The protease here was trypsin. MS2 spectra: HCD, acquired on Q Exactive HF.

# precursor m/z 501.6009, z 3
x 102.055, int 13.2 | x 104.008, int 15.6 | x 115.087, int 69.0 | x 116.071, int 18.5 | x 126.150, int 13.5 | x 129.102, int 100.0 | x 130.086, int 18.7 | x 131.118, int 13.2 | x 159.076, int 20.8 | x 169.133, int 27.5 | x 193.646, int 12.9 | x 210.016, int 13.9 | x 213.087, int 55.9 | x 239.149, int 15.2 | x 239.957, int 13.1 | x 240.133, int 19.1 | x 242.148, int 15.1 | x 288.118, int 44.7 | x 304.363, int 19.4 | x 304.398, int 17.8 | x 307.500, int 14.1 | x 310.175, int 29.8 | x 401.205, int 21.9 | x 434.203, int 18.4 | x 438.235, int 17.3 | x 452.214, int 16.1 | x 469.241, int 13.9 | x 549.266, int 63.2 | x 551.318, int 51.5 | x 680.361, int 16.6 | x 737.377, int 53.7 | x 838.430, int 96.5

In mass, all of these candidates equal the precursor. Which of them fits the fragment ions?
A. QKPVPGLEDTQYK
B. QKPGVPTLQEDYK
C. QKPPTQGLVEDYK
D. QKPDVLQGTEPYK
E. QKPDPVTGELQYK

The answer is QKPDPVTGELQYK, option E.

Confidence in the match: 0.99
Assignments: 129.102 -> y1-H2O, 838.430 -> y7, 549.266 -> b5-NH3, 213.087 -> int. PD, 737.377 -> y6, 551.318 -> y4, 288.118 -> int. TGE, 310.175 -> y2, 401.205 -> int. TGEL, 159.076 -> int. TG, 240.133 -> b2-NH3, 130.086 -> y1-NH3, 438.235 -> y3, 680.361 -> y5, 452.214 -> b4-NH3, 239.149 -> b2-H2O, 242.148 -> int. LQ, 469.241 -> b4, 102.055 -> immonium E